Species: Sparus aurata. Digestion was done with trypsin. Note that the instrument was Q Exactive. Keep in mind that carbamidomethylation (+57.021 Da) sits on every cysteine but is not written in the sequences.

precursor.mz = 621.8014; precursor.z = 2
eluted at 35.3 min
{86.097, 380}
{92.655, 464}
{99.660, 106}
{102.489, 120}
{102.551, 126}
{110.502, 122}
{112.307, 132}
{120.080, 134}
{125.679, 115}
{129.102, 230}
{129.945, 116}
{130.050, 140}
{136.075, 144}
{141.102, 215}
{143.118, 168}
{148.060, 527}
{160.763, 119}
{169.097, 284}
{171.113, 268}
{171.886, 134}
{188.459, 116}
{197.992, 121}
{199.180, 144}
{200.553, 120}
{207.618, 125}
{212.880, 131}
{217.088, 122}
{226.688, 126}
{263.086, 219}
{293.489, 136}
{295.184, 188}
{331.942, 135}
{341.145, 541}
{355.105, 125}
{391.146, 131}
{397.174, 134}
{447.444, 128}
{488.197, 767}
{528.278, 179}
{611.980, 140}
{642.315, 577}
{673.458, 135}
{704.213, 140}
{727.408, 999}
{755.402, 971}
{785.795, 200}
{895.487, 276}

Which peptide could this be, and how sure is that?
RIEENLPAGDE (confidence 99%)

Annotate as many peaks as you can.
86.097 → immonium L/I
130.050 → y1-H2O
148.060 → y1
263.086 → y2
341.145 → internal-PAGD
391.146 → y4
488.197 → y5
528.278 → b4
642.315 → b5
727.408 → a6
755.402 → b6

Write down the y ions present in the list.
y1, y2, y4 and y5.